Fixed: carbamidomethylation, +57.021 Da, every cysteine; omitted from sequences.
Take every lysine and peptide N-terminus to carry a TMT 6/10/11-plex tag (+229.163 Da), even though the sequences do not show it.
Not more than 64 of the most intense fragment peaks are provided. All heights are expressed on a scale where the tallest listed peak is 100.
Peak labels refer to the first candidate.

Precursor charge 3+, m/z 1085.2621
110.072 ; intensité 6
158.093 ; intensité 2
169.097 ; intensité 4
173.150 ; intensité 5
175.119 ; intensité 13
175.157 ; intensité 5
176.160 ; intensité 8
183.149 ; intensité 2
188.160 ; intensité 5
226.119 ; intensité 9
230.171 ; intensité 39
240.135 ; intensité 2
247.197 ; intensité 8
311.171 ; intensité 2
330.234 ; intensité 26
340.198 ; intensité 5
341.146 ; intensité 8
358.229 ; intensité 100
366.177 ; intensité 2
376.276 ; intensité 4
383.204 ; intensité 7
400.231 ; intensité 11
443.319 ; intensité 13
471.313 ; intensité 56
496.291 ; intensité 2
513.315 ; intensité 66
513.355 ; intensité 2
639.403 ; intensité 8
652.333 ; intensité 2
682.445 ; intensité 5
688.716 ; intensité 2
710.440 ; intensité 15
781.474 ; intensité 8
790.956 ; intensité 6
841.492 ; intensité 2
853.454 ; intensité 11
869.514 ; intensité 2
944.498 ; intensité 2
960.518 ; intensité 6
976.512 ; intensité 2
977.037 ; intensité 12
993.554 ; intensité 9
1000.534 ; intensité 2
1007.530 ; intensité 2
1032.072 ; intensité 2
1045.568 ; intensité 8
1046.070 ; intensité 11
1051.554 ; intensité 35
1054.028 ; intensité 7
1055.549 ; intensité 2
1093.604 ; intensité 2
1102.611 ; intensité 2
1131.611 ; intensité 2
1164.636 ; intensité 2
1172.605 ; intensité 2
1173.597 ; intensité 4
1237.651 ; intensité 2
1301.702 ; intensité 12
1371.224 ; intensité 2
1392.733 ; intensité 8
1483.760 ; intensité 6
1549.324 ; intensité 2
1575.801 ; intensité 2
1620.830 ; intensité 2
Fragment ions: 175.119 is y1, 400.231 is y3, 513.315 is y4, 853.454 is y7, 1051.554 is y9, 1164.636 is y10, 1301.702 is y11, 358.229 is b1, 471.313 is b2, 639.403 is b4, 710.440 is b5, 781.474 is b6, 993.554 is b8, 790.956 is b11(2+), 977.037 is b15(2+), 1045.568 is b16(2+), 1371.224 is b22(2+), 158.093 is y1-NH3, 383.204 is y3-NH3, 496.291 is y4-NH3, 1093.604 is b17-NH3(2+), 330.234 is a1, 443.319 is a2, 682.445 is a5, 169.097 is internal PA, 226.119 is internal PQ, 240.135 is internal PAA, 311.171 is internal PAAA, 341.146 is internal PQD, 366.177 is internal DHI, 652.333 is internal PTPQDL, 110.072 is imm(H), 230.171 is whole tag, 1046.070 is b16(2+) isotope
Best match: QLPAAAPDKTEVTGDHIPTPQDLPQR
Probability correct: 99%
Theoretical neutral mass: 3252.7508 Da
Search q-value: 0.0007
From protein: cAMP-regulated phosphoprotein 19 (Arpp19, P56212)
Position in protein: 76-101
Organism: Mus musculus
Precursor neutral mass: 3252.764 Da
Order not fixed by the main ion series: P3-A4, P7-D8, K9-E11, V12-D15, P18-T19, P20-D22, P24-Q25

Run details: Organism of origin: Mus musculus. Sample details: strain: C57BL/6 background; material: tibialis anterior muscle; health: mixed: healthy and Duchenne muscular dystrophy models; time: 16 weeks of age; multiplexed genotypes: wild type, mdx, mdx52 (3 mice each); fraction: IEF fraction 55. enzyme=trypsin. The spectra come from Q Exactive, and fragmentation was by HCD.